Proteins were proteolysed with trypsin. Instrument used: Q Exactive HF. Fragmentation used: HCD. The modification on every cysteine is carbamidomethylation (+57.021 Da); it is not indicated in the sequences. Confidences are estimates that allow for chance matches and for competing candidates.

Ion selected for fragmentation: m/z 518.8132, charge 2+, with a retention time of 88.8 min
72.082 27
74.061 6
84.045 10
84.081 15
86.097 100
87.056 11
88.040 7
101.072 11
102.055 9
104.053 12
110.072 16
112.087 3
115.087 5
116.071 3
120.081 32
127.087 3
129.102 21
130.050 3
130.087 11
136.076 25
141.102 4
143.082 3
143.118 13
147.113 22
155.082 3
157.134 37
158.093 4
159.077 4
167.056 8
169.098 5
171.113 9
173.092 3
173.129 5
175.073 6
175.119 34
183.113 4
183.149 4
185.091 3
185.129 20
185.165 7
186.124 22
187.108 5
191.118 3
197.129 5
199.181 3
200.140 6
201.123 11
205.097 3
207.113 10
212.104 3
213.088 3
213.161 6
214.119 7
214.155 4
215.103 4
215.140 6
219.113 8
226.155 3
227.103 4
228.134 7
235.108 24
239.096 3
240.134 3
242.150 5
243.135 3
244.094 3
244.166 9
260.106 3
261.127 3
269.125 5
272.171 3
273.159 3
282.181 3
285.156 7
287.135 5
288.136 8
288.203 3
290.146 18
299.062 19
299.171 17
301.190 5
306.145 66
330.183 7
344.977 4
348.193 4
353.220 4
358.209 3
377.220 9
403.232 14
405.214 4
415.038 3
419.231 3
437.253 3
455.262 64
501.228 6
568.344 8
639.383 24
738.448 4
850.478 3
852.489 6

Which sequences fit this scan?
ALNVAIPGGPK, probability 0.99

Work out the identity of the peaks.
y1: 147.113
y2: 244.166
y3: 301.190
y4: 358.209
y5: 455.262
y5++: 228.134
y6: 568.344
y7: 639.383
y8: 738.448
y9: 852.489
b2: 185.129
b3: 299.171
y1-H2O: 129.102
y1-NH3: 130.087
y2-H2O: 226.155
a2: 157.134
internal PGG: 212.104
internal AIP: 282.181
internal NVA: 285.156
Imm-V: 72.082
Imm-K-NH3: 84.081
Imm-L/I: 86.097
Imm-N: 87.056

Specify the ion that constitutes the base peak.
It is Imm-L/I at m/z 86.097: the immonium ion of leucine or isoleucine.

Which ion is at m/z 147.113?
m/z 147.113, ion y1, the last residue (K), charge 1+.